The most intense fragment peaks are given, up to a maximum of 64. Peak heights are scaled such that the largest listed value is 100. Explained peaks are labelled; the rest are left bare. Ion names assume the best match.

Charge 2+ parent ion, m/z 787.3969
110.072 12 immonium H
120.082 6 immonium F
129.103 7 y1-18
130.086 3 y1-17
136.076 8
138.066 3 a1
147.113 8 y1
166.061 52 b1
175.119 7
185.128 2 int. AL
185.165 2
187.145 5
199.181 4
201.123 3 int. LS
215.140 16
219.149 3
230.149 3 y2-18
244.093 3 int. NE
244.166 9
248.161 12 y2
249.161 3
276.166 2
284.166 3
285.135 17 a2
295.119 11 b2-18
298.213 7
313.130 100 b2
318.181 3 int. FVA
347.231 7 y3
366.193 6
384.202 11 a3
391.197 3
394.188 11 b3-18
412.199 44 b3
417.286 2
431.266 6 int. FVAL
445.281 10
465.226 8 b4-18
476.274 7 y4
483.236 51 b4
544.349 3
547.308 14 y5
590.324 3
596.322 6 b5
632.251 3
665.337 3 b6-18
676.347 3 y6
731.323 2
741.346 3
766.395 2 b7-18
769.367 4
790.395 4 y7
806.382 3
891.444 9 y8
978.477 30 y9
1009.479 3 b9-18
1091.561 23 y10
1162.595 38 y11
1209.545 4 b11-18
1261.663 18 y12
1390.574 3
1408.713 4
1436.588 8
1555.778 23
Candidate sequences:
#1 (fo)-HFVALSTNEAEVTK - 0.90
Modified residues: formylation on the N-terminus
Calculated mass: 1572.7784 Da
Precursor mass error: +0.5 ppm
Bonds covered: 13 of 13
Source protein: Glucose-6-phosphate isomerase (SMACR_00816, A0A8S9A3C7)

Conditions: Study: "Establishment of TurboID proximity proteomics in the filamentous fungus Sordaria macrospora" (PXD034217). Organism(s): Sordaria macrospora. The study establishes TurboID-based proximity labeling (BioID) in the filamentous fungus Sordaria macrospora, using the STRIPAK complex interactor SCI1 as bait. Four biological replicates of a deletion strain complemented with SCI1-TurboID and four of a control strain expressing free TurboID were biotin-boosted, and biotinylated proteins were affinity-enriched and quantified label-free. The protein sample was treated with trypsin for digestion. The experiment used Q Exactive HF as its mass spectrometer. Charge deconvolution was applied to those fragments whose charge was readable.